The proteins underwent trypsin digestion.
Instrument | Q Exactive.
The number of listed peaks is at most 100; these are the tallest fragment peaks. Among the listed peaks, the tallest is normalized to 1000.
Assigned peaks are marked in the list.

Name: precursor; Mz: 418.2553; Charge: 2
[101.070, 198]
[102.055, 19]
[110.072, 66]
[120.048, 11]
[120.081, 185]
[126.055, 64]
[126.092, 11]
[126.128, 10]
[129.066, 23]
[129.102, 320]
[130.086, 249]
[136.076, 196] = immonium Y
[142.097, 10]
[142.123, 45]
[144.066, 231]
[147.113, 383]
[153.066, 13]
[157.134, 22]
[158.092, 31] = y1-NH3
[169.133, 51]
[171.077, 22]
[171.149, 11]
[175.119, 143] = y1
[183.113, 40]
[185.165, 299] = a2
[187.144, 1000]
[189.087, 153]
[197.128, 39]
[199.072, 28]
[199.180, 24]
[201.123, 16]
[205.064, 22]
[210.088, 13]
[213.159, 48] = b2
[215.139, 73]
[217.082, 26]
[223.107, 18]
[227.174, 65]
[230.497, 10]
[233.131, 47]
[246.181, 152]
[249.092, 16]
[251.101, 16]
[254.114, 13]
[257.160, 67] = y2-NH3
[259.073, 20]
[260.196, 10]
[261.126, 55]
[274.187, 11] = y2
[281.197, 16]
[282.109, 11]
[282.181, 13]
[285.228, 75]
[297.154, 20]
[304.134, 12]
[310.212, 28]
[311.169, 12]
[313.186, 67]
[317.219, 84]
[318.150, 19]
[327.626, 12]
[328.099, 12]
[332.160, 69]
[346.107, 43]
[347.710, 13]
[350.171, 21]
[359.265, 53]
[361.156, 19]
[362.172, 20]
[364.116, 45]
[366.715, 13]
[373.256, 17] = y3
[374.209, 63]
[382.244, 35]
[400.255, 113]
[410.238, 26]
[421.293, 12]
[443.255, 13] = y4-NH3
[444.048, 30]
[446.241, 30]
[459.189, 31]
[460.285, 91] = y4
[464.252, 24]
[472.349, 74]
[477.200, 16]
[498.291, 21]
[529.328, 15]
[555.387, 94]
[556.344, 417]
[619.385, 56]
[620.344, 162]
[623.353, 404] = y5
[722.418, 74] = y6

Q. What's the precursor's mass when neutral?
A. 834.496 Da, i.e. (m/z − 1.00728) × 2.

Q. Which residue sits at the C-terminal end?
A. R, that is, arginine.

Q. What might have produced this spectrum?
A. IVYSVVR
Chance of being right: 99%

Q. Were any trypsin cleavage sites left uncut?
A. It has none.

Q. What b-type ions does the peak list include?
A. b2.

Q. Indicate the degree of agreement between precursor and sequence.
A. Error in ppm: -0.3 (calculated m/z 418.2554).

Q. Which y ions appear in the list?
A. y1, y2, y3, y4, y5 and y6.